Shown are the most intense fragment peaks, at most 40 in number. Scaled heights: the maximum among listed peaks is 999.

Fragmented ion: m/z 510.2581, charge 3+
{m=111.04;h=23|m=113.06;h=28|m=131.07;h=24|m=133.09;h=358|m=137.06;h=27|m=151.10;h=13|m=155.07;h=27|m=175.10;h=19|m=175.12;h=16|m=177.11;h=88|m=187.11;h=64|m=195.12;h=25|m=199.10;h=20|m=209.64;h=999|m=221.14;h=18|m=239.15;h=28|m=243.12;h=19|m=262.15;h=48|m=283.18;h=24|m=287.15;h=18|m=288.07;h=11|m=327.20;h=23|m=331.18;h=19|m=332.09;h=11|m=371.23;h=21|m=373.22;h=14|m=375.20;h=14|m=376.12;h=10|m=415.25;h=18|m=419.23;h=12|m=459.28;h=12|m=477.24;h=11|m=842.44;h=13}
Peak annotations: y7 842.44; y8-17^2 477.24
ID: ESQTIQSTLEQHK (prob. 0.60) or none of these (prob. 0.40)

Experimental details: Derived from Mus musculus. Recorded for this sample: strain: CM+ leukemia cells (Cbfb+/56M, Mx1-Cre+), mixed C57BL/6;129S background; material: leukemia cells, nuclear lysate; health: acute myeloid leukemia; treatment: entinostat; time: 24 h; extract: anti-RUNX1 immunoprecipitation. Peptides were produced with trypsin as the protease. MS/MS on Orbitrap Fusion Lumos, fragmentation by HCD.